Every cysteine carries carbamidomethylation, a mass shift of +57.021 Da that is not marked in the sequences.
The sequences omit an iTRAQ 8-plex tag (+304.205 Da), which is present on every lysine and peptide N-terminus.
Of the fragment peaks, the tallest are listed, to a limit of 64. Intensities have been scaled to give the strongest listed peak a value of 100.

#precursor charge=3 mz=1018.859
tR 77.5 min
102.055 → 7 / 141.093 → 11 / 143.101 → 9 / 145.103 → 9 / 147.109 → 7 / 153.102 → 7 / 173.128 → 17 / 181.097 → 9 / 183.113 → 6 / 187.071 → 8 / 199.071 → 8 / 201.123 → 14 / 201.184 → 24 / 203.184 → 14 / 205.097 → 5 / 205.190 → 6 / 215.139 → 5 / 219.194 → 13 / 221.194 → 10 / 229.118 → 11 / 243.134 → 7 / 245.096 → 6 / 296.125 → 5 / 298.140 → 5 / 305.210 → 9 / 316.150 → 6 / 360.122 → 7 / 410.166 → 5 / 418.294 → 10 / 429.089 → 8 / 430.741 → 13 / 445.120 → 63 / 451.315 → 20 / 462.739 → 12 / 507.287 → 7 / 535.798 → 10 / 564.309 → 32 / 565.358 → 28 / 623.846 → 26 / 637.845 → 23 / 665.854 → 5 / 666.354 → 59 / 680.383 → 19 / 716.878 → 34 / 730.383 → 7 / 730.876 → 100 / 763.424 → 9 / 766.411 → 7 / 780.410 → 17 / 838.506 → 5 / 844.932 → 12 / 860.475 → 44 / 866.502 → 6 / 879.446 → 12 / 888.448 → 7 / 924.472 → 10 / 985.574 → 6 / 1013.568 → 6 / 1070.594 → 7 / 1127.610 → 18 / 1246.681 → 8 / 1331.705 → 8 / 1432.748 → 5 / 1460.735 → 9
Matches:
#1 IREYFGGFGEVESIELPM[Oxidation]DNK 99%
Modifications: oxidation on M18
Intensity explained: 68%
Cleavages seen: 15 of 20
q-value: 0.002
Neutral mass: 3053.555 Da
Residues the ladder does not order: R2-Y4, I14-L16, P17-M18
Ions assigned: y1 at 451.315 | y2 at 565.358 | y3 at 680.383 | y5 at 924.472 | y5^2 at 462.739 | b1 at 418.294 | b4 at 866.502 | b5 at 1013.568 | b5^2 at 507.287 | b6 at 1070.594 | b6^2 at 535.798 | b7 at 1127.610 | b7^2 at 564.309 | b8^2 at 637.845 | b9 at 1331.705 | b9^2 at 666.354 | b10 at 1460.735 | b10^2 at 730.876 | b11^2 at 780.410 | b12^2 at 844.932 | b13^2 at 888.448 | y4-CH4SO at 763.424 | y5-CH4SO at 860.475 | y5-CH4SO^2 at 430.741 | b13-H2O^2 at 879.446 | a4 at 838.506 | a5 at 985.574 | a10 at 1432.748 | internal SI-CO at 173.128 | internal SI-H2O at 183.113 | internal GE at 187.071 | internal SI at 201.123 | internal FG at 205.097 | internal IE-CO at 215.139 | internal EV at 229.118 | internal IE at 243.134 | internal PM[Oxidation] at 245.096 | internal VES-H2O at 298.140 | internal VES at 316.150 | internal PM[Oxidation]D at 360.122 | E immonium at 102.055 | intact tag at 305.210

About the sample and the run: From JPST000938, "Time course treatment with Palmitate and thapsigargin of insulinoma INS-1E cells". Sample: Rattus rattus. Conditions of this sample: material: INS-1E insulinoma cells; strain: INS-1E. Proteolysis was carried out with trypsin. Fragment spectra were generated by HCD and measured on LTQ Orbitrap Velos.